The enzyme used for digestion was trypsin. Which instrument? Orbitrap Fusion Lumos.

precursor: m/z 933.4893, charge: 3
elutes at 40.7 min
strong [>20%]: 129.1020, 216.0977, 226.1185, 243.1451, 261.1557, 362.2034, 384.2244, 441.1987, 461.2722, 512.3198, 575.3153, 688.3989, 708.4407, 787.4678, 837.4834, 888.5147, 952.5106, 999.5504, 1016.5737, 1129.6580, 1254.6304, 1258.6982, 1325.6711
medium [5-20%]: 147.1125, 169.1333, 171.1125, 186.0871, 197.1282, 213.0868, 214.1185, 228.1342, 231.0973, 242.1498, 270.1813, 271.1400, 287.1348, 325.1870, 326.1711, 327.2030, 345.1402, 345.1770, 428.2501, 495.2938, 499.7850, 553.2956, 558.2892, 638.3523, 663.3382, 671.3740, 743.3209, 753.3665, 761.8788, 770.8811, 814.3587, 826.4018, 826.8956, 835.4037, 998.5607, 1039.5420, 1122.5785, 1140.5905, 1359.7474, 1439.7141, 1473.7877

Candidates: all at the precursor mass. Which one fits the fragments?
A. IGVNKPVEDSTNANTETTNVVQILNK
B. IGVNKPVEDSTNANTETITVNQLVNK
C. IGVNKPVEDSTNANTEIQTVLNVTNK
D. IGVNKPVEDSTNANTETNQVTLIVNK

The answer is C. Matching the b and y ions to the spectrum gives 21 for A, 21 for B, 28 for C and 21 for D.

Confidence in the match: near certain, 99%
Assigned peaks: y6+ 688.3989, y8+ 888.5147, y9+ 1016.5737, y3+ 362.2034, y5+ 575.3153, y10+ 1129.6580, y1-H2O+ 129.1020, y9-NH3+ 999.5504, y2-H2O+ 243.1451, y2+ 261.1557, y7+ 787.4678, y4+ 461.2722, b5+ 512.3198, internal TN 216.0977, b13+ 1325.6711, y11+ 1258.6982, b4+ 384.2244, b7+ 708.4407, b9+ 952.5106, internal PVED 441.1987, b12+ 1254.6304, b8+ 837.4834, y12+ 1359.7474, b13++ 663.3382, b11+ 1140.5905, b16-NH3++ 826.8956, internal PVE 326.1711, internal TVLN 428.2501, internal VN 214.1185, b2+ 171.1125, b15-H2O++ 761.8788, internal LN 228.1342, b5-NH3+ 495.2938, y9-H2O+ 998.5607, internal TE 231.0973, y13+ 1473.7877, b3+ 270.1813, internal VLN 327.2030, b11-H2O+ 1122.5785, b10+ 1039.5420, y1+ 147.1125, b14+ 1439.7141, internal PV 197.1282, y9-H2O++ 499.7850, y5-NH3+ 558.2892, b15++ 770.8811, internal GVN 271.1400, internal PV-CO 169.1333, b16++ 835.4037, internal IQ 242.1498, y3-NH3+ 345.1770, internal TNA 287.1348, internal NTE 345.1402, internal TE-H2O 213.0868, y6-NH3+ 671.3740, internal NA 186.0871, b16-H2O++ 826.4018